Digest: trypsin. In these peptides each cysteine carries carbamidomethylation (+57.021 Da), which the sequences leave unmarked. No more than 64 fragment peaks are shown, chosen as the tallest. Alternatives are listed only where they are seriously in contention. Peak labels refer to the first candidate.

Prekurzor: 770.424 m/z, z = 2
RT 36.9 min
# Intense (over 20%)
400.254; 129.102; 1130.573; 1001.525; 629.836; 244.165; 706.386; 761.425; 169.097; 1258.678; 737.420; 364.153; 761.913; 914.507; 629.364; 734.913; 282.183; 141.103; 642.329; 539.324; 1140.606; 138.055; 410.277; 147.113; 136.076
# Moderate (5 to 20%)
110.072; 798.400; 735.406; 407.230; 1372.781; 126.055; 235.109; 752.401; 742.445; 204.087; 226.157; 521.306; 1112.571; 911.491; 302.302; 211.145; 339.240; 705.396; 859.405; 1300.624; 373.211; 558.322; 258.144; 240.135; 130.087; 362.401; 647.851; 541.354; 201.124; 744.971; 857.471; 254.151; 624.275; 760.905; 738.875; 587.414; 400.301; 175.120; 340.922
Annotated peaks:
129.10  y(1)-H2O
130.09  y(1)-NH3
141.10  a(2)
147.11  y(1)
169.10  b(2)
211.15  int(PI)
240.14  int(KE-H2O)
254.15  int(PGV)
258.14  int(KE)
282.18  b(3)
339.24  int(PIK)
400.25  y(4)
410.28  b(4)
521.31  b(5)-H2O
539.32  b(5)
558.32  y(6)
629.36  y(7)
629.84  y(13)++
734.91  y(15)++
742.45  y(8)
761.43  parent-H2O++
761.91  parent-NH3++
798.40  b(8)
857.47  y(9)
911.49  b(9)
914.51  y(10)
1001.53  y(11)
1112.57  y(12)-H2O
1130.57  y(12)
1140.61  b(12)
1258.68  y(13)
Match: APIKESGDIAGTPGVK 0.99
Elemental formula: C67H114N18O23
Theoretical neutral mass: 1538.8304 Da
Matched intensity: 65%
Bonds covered: 12 of 15
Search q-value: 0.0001